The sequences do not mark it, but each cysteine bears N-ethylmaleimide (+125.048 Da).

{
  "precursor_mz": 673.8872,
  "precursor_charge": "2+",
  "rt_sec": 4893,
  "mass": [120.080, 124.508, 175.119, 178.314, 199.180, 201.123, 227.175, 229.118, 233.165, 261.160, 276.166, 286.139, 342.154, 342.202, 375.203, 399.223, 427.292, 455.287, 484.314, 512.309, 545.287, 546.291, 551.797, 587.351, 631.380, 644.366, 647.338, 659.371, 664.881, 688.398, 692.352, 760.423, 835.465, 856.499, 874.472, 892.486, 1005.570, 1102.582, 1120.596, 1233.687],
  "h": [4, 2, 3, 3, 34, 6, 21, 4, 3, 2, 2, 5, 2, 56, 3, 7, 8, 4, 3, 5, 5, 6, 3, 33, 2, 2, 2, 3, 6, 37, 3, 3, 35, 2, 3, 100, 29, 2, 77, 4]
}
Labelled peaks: [(120.080, "immonium F"), (175.119, "y1"), (199.180, "a2"), (201.123, "int. LD-CO"), (227.175, "b2"), (229.118, "int. LD"), (276.166, "y2"), (286.139, "int. DLG"), (342.202, "b3"), (399.223, "int. LDLG"), (427.292, "a4"), (455.287, "b4"), (484.314, "a5"), (512.309, "b5"), (551.797, "y10-H2O++"), (587.351, "y5"), (631.380, "a6"), (659.371, "b6"), (664.881, "p-H2O++"), (688.398, "y6"), (760.423, "b7"), (835.465, "y7"), (874.472, "y8-H2O"), (892.486, "y8"), (1005.570, "y9"), (1102.582, "y10-H2O"), (1120.596, "y10"), (1233.687, "y11")]
Putative peptide: LLDLGFTPTLTR (confidence 0.99)
Formula: C62H103N15O18
Theoretical neutral mass: 1345.7606 Da
Error: -0.5 ppm
Share of listed intensity explained: 94%
Cleavages seen: 9 of 11
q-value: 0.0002
Observed mass: 1345.760 Da
Residues whose order the peaks leave open: P8-L10

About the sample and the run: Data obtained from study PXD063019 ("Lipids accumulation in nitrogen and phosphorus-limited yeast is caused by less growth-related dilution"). Organisms in this study: Yarrowia lipolytica and Rhodotorula toruloides. The sample: strain: IFO0880; material: cells; method: label-free data-dependent acquisition, Orbitrap Fusion Lumos. Protease: trypsin. MS2 fragmentation method: HCD.